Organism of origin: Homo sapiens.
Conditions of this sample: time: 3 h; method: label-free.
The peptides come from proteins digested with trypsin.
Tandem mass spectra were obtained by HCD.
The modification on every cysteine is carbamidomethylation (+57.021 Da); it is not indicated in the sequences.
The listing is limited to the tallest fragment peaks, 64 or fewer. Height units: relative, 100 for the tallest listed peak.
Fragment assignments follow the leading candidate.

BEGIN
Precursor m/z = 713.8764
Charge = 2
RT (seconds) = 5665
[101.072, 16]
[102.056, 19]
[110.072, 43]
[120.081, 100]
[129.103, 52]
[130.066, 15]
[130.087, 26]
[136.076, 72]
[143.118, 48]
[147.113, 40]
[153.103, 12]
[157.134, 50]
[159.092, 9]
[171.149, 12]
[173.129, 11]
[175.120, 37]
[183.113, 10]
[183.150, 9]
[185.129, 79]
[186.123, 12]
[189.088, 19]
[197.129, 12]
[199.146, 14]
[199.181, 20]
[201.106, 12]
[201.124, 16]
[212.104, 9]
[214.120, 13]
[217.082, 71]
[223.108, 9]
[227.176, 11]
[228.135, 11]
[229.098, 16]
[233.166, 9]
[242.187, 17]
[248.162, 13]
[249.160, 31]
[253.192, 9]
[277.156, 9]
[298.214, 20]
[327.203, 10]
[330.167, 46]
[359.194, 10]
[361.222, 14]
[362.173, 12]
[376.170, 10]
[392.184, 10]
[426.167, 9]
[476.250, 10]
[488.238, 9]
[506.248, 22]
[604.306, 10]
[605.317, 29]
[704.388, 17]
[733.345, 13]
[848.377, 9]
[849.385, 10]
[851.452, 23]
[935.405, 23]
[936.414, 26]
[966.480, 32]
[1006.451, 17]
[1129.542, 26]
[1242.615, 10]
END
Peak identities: 147.113 -> y1 +K | 248.162 -> y2 +T | 506.248 -> y4 +EE | 605.317 -> y5 +V | 704.388 -> y6 +V | 851.452 -> y7 +F | 966.480 -> y8 +D | 1129.542 -> y9 +Y | 1242.615 -> y10 +L | 185.129 -> b2 +LA | 298.214 -> b3 +L | 129.103 -> y1-18 | 130.087 -> y1-17 | 359.194 -> y3-18 | 488.238 -> y4-18 | 157.134 -> a2 | 171.149 -> VV-28 internal | 199.146 -> VV internal | 249.160 -> LY-28 internal | 277.156 -> LY internal | 362.173 -> DFV internal | 392.184 -> LYD internal | 426.167 -> YDF internal | 102.056 -> imm(E) | 120.081 -> imm(F) | 136.076 -> imm(Y)
Putative IDs: {"LALYDFVVEETK": "99%"}
PTMs: none
Formula: C67H103N13O21
Calculated mass: 1425.7391 Da
Precursor error: -0.6 ppm
Intensity explained: 53%
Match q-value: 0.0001
Protein's organism: Homo sapiens
Neutral mass: 1425.738 Da
Order not fixed by the main ion series: L1-A2
Further peaks fit a co-eluting peptide: SEIIPMFSNLASDEQDSVR/3 at m/z 713.34, with 175.120 -> y1 | 217.082 -> b2 | 330.167 -> b3 | 361.222 -> y3 | 476.250 -> y4 | 604.306 -> y5 | 733.345 -> y6 | 848.377 -> y7 | 935.405 -> y8 | 1006.451 -> y9